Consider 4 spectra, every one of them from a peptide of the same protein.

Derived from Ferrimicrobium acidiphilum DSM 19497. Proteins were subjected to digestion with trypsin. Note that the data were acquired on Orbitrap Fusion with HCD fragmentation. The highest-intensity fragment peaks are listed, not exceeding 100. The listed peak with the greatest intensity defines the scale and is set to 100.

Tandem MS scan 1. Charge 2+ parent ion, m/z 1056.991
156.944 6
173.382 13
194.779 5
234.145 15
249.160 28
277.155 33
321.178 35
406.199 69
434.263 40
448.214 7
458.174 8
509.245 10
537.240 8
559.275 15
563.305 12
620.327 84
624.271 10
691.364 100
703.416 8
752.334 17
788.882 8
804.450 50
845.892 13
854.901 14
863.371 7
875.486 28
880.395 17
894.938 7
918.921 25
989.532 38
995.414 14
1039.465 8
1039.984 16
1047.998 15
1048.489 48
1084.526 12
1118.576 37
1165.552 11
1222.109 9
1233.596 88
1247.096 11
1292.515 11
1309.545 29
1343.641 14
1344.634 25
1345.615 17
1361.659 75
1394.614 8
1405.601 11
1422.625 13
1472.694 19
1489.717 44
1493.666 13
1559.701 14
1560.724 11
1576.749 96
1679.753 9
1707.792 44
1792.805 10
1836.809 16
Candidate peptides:
1. YLEMSQQDENALAGQ[+0.9840]LSSK, probability 0.99
Peak annotations:
y_2 234.145
a_2 249.160
b_2 277.155
y_3 321.178
b_3 406.199
y_4 434.263
a_4 509.245
b_4 537.240
y_5 563.305
y_6 620.327
b_5 624.271
y_7 691.364
b_6 752.334
y_15 2+ 788.882
y_8 804.450
y_16-NH3 2+ 845.892
b_7-NH3 863.371
y_9 875.486
b_7 880.395
y_17 2+ 918.921
y_10 989.532
b_8 995.414
precursor-H2O 2+ 1047.998
precursor-NH3 2+ 1048.489
y_11 1118.576
y_12 1233.596
b_11-NH3 1292.515
b_11 1309.545
y_13-H2O 1343.641
y_13-NH3 1344.634
y_13 1361.659
b_12-NH3 1405.601
b_12 1422.625
y_14-NH3 1472.694
y_14 1489.717
b_13 1493.666
y_15 1576.749
y_16 1707.792
b_16 1792.805

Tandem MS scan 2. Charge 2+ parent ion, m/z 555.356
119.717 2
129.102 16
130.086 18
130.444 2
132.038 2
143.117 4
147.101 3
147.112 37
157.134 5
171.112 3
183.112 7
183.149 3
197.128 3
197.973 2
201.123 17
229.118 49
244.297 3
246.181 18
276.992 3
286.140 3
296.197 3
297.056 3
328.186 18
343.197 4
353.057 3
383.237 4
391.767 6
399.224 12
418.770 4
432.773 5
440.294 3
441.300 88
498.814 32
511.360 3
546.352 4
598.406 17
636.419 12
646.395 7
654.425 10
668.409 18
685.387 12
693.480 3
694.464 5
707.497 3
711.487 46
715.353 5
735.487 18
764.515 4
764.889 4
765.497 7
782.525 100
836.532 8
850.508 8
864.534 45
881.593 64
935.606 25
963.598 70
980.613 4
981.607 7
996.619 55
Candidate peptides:
1. LDVALRPVVK, probability 0.99
Peak annotations:
y_1-H2O 129.102
y_1-NH3 130.086
VA-CO internal 143.117
y_1 147.112
VA internal 171.112
PV internal 197.128
a_2 201.123
b_2 229.118
y_2 246.181
DVA internal 286.140
PVV internal 296.197
b_3 328.186
b_7 2+ 383.237
y_7 2+ 391.767
b_4 399.224
b_8 2+ 432.773
y_8 2+ 441.300
y_9 2+ 498.814
precursor-H2O 2+ 546.352
y_5 598.406
b_6 668.409
y_6-NH3 694.464
y_6 711.487
y_7-NH3 765.497
y_7 782.525
a_8 836.532
b_8 864.534
y_8 881.593
a_9 935.606
b_9 963.598
y_9 996.619

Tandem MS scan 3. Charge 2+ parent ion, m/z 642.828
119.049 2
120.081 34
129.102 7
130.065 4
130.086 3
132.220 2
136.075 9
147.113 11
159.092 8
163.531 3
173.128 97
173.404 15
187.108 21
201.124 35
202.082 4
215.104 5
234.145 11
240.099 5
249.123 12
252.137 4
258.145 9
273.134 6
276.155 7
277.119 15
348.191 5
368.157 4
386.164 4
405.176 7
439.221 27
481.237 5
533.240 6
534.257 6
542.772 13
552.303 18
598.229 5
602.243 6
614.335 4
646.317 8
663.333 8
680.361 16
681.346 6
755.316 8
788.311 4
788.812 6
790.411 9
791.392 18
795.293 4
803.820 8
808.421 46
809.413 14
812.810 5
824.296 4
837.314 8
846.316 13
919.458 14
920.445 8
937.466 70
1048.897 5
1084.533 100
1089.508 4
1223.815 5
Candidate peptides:
1. SLFEQQLYQ[+0.9840]K, probability 0.99
Peak annotations:
F immonium 120.081
y_1-H2O 129.102
y_1-NH3 130.086
Y immonium 136.075
y_1 147.113
a_2 173.128
b_2 201.124
FE-CO internal 249.123
y_2-H2O 258.145
y_2 276.155
FE internal 277.119
b_3 348.191
FEQ internal 405.176
y_3 439.221
y_8-NH3 2+ 534.257
y_8 2+ 542.772
y_4 552.303
y_5-NH3 663.333
y_5 680.361
y_6-NH3 791.392
y_6 808.421
y_7-H2O 919.458
y_7-NH3 920.445
y_7 937.466
y_8 1084.533

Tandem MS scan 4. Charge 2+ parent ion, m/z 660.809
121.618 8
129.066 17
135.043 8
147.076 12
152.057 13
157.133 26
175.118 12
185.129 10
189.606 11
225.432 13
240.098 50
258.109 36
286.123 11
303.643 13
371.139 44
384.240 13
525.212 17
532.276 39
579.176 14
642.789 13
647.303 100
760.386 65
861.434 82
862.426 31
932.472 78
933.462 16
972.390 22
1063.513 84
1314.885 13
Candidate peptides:
1. EQMATLN[+0.9840]EVER, probability 0.99
Peak annotations:
y_1 175.118
b_2-H2O 240.098
b_2 258.109
b_3-H2O 371.139
y_4 532.276
y_5 647.303
y_6 760.386
y_7 861.434
y_8 932.472
y_9 1063.513

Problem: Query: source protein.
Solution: Trigger factor (tig, A0A0D8FY46).

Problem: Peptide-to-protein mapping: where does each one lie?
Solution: LDVALRPVVK (109-118), EQMATLNEVER (148-158), SLFEQQLYQK (284-293), YLEMSQQDENALAGQLSSK (333-351).

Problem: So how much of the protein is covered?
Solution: A total of 50 of 460 residues (11%).